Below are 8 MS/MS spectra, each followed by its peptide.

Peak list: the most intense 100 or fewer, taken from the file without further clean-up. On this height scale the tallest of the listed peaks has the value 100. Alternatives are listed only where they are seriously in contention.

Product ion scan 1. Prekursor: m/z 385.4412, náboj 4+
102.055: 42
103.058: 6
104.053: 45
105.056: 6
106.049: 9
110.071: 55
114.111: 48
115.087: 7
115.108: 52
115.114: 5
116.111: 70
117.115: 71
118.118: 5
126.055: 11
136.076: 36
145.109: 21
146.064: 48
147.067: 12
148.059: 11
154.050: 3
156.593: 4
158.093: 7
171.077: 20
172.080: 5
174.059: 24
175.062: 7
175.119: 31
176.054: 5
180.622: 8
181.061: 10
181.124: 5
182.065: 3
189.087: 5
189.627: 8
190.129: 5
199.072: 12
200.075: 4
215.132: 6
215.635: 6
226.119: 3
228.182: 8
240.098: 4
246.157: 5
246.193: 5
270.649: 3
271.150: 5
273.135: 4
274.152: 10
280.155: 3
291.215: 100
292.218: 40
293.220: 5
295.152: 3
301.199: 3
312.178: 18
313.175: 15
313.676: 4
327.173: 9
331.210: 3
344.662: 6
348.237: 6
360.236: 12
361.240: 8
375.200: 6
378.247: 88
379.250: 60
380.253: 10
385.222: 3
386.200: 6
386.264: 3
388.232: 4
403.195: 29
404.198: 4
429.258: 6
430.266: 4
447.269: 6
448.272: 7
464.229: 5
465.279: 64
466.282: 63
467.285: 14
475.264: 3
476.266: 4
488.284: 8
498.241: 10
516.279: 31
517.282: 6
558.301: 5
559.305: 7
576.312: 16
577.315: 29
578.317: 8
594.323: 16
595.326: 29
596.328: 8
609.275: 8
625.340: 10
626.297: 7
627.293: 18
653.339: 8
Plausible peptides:
  (itraq4)-EELHYPQGEHR: 0.99
Interpreted peaks:
175.119 y(1)
312.178 y(2)
156.593 y(2)²⁺
498.241 y(4)
626.297 y(5)
274.152 b(1)
403.195 b(2)
516.279 b(3)
653.339 b(4)
327.173 b(4)²⁺
158.093 y(1)-NH3
295.152 y(2)-NH3
609.275 y(5)-NH3
246.157 a(1)
375.200 a(2)
488.284 a(3)
625.340 a(4)
102.055 imm(E)
110.071 imm(H)
136.076 imm(Y)
145.109 cleaved tag
114.111 reporter
115.108 reporter
115.114 reporter
116.111 reporter
117.115 reporter
103.058 imm(E) isotope
118.118 reporter isotope
404.198 b(2) isotope
517.282 b(3) isotope

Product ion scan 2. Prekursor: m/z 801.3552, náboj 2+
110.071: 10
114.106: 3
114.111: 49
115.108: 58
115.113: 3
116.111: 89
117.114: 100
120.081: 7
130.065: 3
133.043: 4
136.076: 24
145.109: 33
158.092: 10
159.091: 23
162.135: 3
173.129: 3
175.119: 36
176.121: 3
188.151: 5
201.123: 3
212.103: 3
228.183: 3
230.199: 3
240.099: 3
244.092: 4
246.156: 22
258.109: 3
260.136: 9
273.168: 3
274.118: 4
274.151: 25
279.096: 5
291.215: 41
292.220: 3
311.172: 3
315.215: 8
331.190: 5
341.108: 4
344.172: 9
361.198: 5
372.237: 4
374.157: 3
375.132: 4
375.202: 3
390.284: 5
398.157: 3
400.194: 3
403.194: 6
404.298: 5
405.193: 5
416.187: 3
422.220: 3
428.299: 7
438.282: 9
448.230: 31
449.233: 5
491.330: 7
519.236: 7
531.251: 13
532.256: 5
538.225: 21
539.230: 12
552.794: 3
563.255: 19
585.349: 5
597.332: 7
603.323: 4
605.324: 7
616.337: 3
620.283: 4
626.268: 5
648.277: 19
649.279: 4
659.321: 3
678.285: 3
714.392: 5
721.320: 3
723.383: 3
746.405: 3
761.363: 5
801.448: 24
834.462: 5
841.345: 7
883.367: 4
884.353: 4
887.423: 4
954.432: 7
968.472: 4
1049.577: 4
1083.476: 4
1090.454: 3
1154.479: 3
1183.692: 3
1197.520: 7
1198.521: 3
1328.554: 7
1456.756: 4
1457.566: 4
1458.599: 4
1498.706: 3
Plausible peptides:
  (itraq4)-EMNELYDDSWR: 0.99
Interpreted peaks:
175.119 y(1)
361.198 y(2)
448.230 y(3)
563.255 y(4)
678.285 y(5)
841.345 y(6)
954.432 y(7)
1083.476 y(8)
1197.520 y(9)
1328.554 y(10)
274.151 b(1)
405.193 b(2)
519.236 b(3)
648.277 b(4)
761.363 b(5)
1154.479 b(8)
158.092 y(1)-NH3
344.172 y(2)-NH3
246.156 a(1)
620.283 a(4)
244.092 internal NE
274.118 internal SW
279.096 internal YD
375.132 internal MNE
136.076 imm(Y)
159.091 imm(W)
145.109 cleaved tag
114.106 reporter
114.111 reporter
115.108 reporter
115.113 reporter
116.111 reporter
117.114 reporter
176.121 y(1) isotope
449.233 y(3) isotope
649.279 b(4) isotope
1198.521 y(9) isotope

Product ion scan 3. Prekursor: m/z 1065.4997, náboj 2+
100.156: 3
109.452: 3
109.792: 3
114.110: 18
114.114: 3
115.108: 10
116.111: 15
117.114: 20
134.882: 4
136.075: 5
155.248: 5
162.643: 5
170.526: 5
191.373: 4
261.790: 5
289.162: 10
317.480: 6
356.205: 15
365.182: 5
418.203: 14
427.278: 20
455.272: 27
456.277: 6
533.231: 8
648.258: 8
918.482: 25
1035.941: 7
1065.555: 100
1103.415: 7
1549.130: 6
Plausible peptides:
  (itraq4)-GPGVLPWGTLDEDDDEGGR isolated at M+1: 0.90
Interpreted peaks:
289.162 y(3)
418.203 y(4)
533.231 y(5)
648.258 y(6)
356.205 b(3)
455.272 b(4)
1103.415 y(10)-NH3
427.278 a(4)
114.110 reporter
114.114 reporter
115.108 reporter
116.111 reporter
117.114 reporter
456.277 b(4) isotope

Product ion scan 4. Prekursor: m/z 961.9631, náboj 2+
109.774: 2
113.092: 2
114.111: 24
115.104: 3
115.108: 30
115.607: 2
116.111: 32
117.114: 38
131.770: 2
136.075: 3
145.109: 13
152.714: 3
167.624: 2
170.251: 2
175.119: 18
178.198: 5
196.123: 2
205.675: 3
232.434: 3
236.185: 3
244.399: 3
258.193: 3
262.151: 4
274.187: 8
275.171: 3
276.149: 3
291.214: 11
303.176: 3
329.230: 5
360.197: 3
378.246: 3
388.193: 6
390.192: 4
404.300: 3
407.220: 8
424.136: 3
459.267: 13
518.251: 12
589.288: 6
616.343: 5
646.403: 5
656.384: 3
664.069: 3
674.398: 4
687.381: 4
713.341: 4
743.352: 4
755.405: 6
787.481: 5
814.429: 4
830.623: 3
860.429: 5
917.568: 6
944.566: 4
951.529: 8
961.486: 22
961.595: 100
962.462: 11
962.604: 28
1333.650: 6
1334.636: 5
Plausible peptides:
  (itraq4)-MNQAPTVGFEEDVGQR isolated at M+1: 0.99
Interpreted peaks:
175.119 y(1)
303.176 y(2)
360.197 y(3)
459.267 y(4)
276.149 b(1)
390.192 b(2)
518.251 b(3)
589.288 b(4)
145.109 cleaved tag
114.111 reporter
115.104 reporter
115.108 reporter
116.111 reporter
117.114 reporter

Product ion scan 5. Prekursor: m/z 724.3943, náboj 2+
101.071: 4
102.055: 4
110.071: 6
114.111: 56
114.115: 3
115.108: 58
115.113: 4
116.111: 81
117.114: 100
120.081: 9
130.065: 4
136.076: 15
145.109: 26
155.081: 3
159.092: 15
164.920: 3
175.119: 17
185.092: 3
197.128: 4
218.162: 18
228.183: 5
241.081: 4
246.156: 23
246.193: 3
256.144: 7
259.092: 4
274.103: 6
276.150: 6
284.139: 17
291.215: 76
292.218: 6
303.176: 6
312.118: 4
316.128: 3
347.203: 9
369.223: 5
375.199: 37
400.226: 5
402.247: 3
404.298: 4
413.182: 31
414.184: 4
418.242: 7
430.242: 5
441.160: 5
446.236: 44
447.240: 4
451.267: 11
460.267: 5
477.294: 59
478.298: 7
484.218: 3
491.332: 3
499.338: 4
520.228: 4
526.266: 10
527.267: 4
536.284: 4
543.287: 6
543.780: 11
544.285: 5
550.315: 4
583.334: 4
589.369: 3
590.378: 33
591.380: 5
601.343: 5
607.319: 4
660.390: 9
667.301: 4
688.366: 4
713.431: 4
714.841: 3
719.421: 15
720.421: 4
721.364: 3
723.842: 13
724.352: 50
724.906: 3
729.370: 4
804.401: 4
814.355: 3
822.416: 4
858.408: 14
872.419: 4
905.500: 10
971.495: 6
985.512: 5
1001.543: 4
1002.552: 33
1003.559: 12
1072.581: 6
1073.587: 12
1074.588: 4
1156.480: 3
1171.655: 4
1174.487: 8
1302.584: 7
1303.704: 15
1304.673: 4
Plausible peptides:
  (itraq4)-TEAPWELWK(itraq4): 0.99
Interpreted peaks:
291.215 y(1)
477.294 y(2)
590.378 y(3)
719.421 y(4)
905.500 y(5)
1002.552 y(6)
1073.587 y(7)
246.156 b(1)
375.199 b(2)
446.236 b(3)
543.287 b(4)
729.370 b(5)
858.408 b(6)
971.495 b(7)
460.267 y(2)-NH3
218.162 a(1)
347.203 a(2)
418.242 a(3)
256.144 internal PW-CO
284.139 internal PW
316.128 internal WE
413.182 internal PWE
484.218 internal EAPW
526.266 internal PWEL
102.055 imm(E)
159.092 imm(W)
145.109 cleaved tag
114.111 reporter
114.115 reporter
115.108 reporter
115.113 reporter
116.111 reporter
117.114 reporter
292.218 y(1) isotope
414.184 internal PWE isotope
447.240 b(3) isotope
478.298 y(2) isotope
527.267 internal PWEL isotope
591.380 y(3) isotope
720.421 y(4) isotope
1003.559 y(6) isotope
1074.588 y(7) isotope

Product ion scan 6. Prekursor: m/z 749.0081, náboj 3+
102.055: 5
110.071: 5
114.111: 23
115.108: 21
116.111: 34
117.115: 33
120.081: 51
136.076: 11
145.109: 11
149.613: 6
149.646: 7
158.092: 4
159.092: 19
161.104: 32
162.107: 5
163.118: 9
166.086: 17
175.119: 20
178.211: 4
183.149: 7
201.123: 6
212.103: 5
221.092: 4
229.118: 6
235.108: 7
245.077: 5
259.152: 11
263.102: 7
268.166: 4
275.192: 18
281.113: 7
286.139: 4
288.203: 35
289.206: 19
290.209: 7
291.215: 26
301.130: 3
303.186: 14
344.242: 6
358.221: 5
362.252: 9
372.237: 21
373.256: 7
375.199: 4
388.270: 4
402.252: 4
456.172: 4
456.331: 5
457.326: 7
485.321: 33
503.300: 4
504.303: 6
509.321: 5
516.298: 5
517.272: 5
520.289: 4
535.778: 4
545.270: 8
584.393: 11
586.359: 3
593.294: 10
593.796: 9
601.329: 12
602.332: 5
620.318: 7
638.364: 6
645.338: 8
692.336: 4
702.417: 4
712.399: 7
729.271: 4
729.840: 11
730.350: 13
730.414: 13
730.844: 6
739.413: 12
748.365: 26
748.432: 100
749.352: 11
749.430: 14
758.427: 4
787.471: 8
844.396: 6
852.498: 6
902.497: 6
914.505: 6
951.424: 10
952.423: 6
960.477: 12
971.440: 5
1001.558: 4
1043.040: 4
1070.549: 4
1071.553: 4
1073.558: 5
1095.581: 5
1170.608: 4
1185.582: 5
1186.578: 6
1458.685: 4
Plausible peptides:
  (itraq4)-RVWGSPGGEDTGDLDEFDF isolated at M+2: 0.99
Interpreted peaks:
166.086 y(1)
281.113 y(2)
586.359 b(3)
730.414 b(5)
1070.549 b(9)
535.778 b(9)²⁺
1185.582 b(10)
593.294 b(10)²⁺
1458.685 b(13)
729.840 b(13)²⁺
263.102 y(2)-H2O
712.399 b(5)-H2O
702.417 a(5)
212.103 internal PGG
286.139 internal GDL
456.172 internal PGGED
102.055 imm(E)
120.081 imm(F)
159.092 imm(W)
145.109 cleaved tag
114.111 reporter
115.108 reporter
116.111 reporter
117.115 reporter
593.796 b(10)²⁺ isotope
1071.553 b(9) isotope
1186.578 b(10) isotope

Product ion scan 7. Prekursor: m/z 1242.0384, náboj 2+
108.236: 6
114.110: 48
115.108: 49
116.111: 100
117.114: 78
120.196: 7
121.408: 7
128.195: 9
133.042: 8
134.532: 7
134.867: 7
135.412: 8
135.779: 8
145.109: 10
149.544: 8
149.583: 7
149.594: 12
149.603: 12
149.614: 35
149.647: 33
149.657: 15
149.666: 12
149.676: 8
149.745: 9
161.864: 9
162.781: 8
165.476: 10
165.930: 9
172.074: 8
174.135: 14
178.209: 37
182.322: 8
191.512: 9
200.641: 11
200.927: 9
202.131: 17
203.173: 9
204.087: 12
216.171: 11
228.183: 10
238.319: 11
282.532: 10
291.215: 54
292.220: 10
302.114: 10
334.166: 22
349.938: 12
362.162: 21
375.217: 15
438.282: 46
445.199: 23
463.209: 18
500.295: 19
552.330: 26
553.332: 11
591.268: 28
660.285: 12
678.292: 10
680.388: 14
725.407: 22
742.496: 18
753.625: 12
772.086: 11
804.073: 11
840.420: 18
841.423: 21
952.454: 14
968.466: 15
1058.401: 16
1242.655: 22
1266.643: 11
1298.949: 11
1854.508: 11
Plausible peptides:
  (itraq4)-GC(cam)TQSC(cam)SC(cam)MGGAIQC(cam)QNFK(itraq4) isolated at M+1: 0.99
Interpreted peaks:
291.215 y(1)
438.282 y(2)
552.330 y(3)
680.388 y(4)
840.420 y(5)
968.466 y(6)
1266.643 y(10)
202.131 b(1)
362.162 b(2)
463.209 b(3)
591.268 b(4)
678.292 b(5)
445.199 b(3)-H2O
660.285 b(5)-H2O
174.135 a(1)
334.166 a(2)
133.042 imm(C(cam))
145.109 cleaved tag
114.110 reporter
115.108 reporter
116.111 reporter
117.114 reporter
292.220 y(1) isotope
553.332 y(3) isotope
841.423 y(5) isotope

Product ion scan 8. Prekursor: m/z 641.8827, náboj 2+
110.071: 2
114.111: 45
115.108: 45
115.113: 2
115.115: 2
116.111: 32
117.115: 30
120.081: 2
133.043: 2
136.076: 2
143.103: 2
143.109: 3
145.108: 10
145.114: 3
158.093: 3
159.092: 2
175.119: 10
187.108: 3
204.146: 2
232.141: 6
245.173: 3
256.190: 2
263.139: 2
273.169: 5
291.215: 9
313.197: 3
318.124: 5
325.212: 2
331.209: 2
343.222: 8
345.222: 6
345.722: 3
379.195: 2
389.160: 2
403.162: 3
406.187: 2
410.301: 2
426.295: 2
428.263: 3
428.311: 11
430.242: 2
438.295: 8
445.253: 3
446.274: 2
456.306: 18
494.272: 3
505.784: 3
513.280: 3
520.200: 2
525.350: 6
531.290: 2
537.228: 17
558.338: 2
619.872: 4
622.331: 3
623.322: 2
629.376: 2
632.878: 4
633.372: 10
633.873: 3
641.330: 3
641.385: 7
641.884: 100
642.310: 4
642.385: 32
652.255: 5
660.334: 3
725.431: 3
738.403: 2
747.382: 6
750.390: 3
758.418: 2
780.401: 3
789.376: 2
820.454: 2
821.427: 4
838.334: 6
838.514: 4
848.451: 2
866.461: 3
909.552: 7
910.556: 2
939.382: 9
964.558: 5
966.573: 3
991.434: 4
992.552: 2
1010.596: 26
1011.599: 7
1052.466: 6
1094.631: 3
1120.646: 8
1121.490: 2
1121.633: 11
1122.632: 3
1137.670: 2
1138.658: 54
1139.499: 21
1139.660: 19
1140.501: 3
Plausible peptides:
  (itraq4)-QTALAELVK(itraq4) plus a sodium ion in place of a proton (+21.982 Da), site not determined: 0.90
Interpreted peaks:
291.215 y(1)
725.431 y(5)
838.514 y(6)
909.552 y(7)
1010.596 y(8)
273.169 b(1)
445.253 b(3)
558.338 b(4)
629.376 b(5)
780.401 b(6)
992.552 b(8)
446.274 y(7)-H2O²⁺
245.173 a(1)
964.558 a(8)
632.878 precursor-H2O²⁺
633.372 precursor-NH3²⁺
641.884 precursor²⁺
145.108 cleaved tag
114.111 reporter
115.108 reporter
115.113 reporter
115.115 reporter
116.111 reporter
117.115 reporter
633.873 precursor-NH3²⁺ isotope
642.385 precursor²⁺ isotope
910.556 y(7) isotope
1011.599 y(8) isotope

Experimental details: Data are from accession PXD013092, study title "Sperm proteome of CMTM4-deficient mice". Species: Mus musculus. Cmtm4 knockout mice made by CRISPR-Cas9 show male infertility. Sperm proteins from pooled knockout and wild-type mice were compared by iTRAQ-labelled quantitative proteomics. Conditions of this sample: material: sperm; itraq mix: Cmtm4 knockout and wild type. The peptides result from digestion with trypsin. Analysis was carried out on Q Exactive.